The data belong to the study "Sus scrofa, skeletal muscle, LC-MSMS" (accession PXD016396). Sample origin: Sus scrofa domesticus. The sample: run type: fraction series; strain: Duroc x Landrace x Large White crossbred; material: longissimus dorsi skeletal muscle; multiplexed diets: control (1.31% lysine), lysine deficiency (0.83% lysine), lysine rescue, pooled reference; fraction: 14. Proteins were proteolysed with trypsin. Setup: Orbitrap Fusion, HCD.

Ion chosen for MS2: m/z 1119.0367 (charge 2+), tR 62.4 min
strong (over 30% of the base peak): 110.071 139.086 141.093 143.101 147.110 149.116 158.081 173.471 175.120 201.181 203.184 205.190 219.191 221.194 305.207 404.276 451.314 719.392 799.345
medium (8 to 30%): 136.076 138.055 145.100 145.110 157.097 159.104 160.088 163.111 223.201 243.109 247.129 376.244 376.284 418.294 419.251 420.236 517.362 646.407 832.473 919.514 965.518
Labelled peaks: y1 at 175.120; y6 at 799.345; b1 at 404.276; b2 at 517.362; b3 at 646.407; b6 at 965.518; a1 at 376.284; Y immonium at 136.076
Peptide matches:
1. [iTRAQ8plex]-VLESTMVC[Carbamidomethyl]VDNSEYMR | 0.90
Mods: an iTRAQ 8-plex tag on the N-terminus and carbamidomethylation on C8
Chemical formula: C86[13C]7H153N24[15N]O32S3
Precursor error: +4.8 ppm
Intensity explained: 21%
Source protein: 26S proteasome non-ATPase regulatory subunit 4 (PSMD4, A0A8D1Q155)
Taxon: Sus scrofa
Measured neutral mass: 2236.059 Da
Residues whose order the peaks leave open: S4-M6, V7-D10, N11-M15